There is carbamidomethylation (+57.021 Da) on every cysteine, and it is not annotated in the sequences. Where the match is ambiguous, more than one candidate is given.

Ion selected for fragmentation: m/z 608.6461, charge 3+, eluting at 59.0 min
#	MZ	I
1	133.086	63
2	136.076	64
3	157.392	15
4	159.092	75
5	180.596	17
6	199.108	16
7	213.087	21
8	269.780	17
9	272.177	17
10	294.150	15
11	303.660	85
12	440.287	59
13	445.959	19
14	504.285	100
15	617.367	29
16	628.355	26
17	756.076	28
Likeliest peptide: EALETSVGYAWLPLM(ox)K - 60%
Observed mass: 1822.916 Da
Peaks accounted for: 136.076 = Y immonium, 159.092 = W immonium, 294.150 = y(2), 440.287 = y(4)-CH4SO, 504.285 = y(4), 617.367 = y(5)

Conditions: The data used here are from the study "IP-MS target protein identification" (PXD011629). The sample: material: SDS-PAGE gel band of immunoprecipitate; treatment: immunoprecipitation with monoclonal antibody; extract: antibody pull-down, in-gel digest. Proteolysis: trypsin. These are HCD spectra.